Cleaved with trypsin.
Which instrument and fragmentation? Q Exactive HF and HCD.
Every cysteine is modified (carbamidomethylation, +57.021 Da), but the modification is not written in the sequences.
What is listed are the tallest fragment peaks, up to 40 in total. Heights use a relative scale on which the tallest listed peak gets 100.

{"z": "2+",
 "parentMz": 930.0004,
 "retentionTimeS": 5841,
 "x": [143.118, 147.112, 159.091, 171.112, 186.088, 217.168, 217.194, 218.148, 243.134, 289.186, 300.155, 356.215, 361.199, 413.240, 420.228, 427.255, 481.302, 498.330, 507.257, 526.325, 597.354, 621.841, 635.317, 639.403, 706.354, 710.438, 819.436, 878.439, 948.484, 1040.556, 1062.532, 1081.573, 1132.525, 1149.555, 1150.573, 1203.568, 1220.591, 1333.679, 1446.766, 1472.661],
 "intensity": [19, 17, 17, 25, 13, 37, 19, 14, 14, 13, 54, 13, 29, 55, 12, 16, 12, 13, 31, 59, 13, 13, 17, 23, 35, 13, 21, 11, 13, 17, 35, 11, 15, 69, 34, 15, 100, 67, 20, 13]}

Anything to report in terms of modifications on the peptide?
No, none.

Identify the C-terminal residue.
Lysine, written K.

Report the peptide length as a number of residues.
Residues: 18.

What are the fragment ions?
a2: 143.118
y1: 147.112
b2: 171.112
y2: 218.148
internal EL: 243.134
y3: 289.186
b3: 300.155
internal ELL: 356.215
b4: 413.240
y4: 420.228
a5: 498.330
y5: 507.257
b5: 526.325
y6: 635.317
b6: 639.403
y7: 706.354
b7: 710.438
y8: 819.436
y9: 948.484
b10: 1040.556
y10: 1062.532
y11-NH3: 1132.525
y11: 1149.555
y12-NH3: 1203.568
y12: 1220.591
y13: 1333.679
y14: 1446.766

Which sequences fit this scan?
AVELLLASNEIAQSMAAK 0.99

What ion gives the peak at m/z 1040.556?
The peak at m/z 1040.556 is b10: the first 10 residues (AVELLLASNE), charge 1+.

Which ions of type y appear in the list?
y1, y2, y3, y4, y5, y6, y7, y8, y9, y10, y11, y12, y13 and y14.